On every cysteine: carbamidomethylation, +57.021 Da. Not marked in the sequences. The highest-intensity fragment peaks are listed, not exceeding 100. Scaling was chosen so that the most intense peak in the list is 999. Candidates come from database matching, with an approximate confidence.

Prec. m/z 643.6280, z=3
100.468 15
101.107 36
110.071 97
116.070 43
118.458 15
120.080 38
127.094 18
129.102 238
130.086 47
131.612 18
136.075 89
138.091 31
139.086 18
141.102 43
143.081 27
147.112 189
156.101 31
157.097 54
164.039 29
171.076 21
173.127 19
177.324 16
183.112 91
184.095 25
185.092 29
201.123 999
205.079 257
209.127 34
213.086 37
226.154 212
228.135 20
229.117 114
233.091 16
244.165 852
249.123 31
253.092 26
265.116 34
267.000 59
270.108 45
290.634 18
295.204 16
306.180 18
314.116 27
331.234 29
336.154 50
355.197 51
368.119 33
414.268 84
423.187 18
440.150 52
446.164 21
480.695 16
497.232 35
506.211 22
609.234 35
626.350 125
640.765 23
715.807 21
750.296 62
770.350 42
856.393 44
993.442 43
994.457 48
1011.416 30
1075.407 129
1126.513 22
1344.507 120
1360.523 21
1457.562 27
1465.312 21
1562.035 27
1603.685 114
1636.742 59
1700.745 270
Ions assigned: 147.11 = y1 | 244.17 = y2 | 414.27 = y4 | 626.35 = y6 | 856.39 = y8 | 497.23 = y9^2 | 1603.69 = y14 | 1700.75 = y15 | 229.12 = b2 | 129.10 = y1-H2O | 130.09 = y1-NH3 | 226.15 = y2-H2O | 1636.74 = y15-CH4SO | 201.12 = a2 | 157.10 = PS-CO internal | 185.09 = PS internal | 213.09 = DP internal | 253.09 = HD internal | 270.11 = PDG internal | 368.12 = HDD internal | 609.23 = PSM(+15.99)NY internal | 101.11 = immonium K | 110.07 = immonium H | 136.08 = immonium Y
Suggested sequence: DLPSM(+15.99)NYVHDDPDGIPK
Match confidence: near certain, 99%
Modified residues: oxidation on M5
Molecular formula: C83H125N21O30S
Precursor mass error: -0.0 ppm
Explained intensity: 67%
Bond coverage: 8 of 16
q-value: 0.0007
Source protein: Medium-chain fatty acid-CoA ligase (DASC09_053100, A0AAV5QUX7)
Protein positions: 525-541
Neutral mass: 1927.862 Da
Residues the ladder does not order: D1-L2, S4-V8, P12-D13, G14-I15

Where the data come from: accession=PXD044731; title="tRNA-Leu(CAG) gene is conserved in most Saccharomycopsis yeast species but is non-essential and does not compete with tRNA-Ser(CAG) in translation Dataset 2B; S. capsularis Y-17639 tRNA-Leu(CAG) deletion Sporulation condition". Taxon: Saccharomycopsis capsularis. Sample details: strain: NRRL Y-17639; genotype: tRNA-Leu(CAG) deletion; material: cells; treatment: sporulation condition; medium: YM agar; time: 24 days at 25 °C. The proteins were cleaved with trypsin. Measured on Q Exactive. Peaks come from MaxQuant's processed lists, in which most multiply charged fragments are given as 1+.